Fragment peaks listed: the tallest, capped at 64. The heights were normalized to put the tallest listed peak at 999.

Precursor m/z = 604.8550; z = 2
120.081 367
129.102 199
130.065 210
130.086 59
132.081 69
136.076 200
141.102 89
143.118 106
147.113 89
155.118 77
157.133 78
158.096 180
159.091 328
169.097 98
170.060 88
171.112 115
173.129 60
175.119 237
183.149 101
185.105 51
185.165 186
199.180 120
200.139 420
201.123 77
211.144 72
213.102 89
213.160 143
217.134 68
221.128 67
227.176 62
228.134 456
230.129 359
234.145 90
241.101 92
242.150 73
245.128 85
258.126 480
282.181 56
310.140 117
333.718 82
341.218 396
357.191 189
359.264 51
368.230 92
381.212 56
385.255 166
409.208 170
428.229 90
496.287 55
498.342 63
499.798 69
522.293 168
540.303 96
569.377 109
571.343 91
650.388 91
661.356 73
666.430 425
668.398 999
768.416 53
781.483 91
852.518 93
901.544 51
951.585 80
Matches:
1. WAVAIPPDVLK - confident
Precursor error: -0.9 ppm
Backbone bonds with an ion: 7 of 10
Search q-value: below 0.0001
Source protein: Mitochondrial carnitine/acylcarnitine carrier protein (Slc25a20, Q9Z2Z6)
Species: Mus musculus
Order taken from the database: W1-A2, P7-D8, V9-L10
Interpreted peaks: 129.10: y1-H2O, 130.09: y1-NH3, 147.11: y1, 159.09: immonium W, 230.13: a2, 242.15: internal AVA, 258.13: b2, 282.18: internal AIP, 310.14: internal PPD, 357.19: b3, 359.26: y3, 409.21: internal PPDV, 428.23: b4, 522.29: internal PPDVL, 571.34: y5, 650.39: y6-H2O, 668.40: y6, 781.48: y7, 852.52: y8, 951.59: y9

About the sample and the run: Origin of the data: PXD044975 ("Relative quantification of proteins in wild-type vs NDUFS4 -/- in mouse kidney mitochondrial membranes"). Biological source: Mus musculus. Sample details: material: kidney mitochondrial membranes; genotype: wild type; health: healthy; time: age 4-5 weeks. Proteolysis was carried out with trypsin. Fragmentation was carried out by HCD, with Q Exactive HF as the instrument.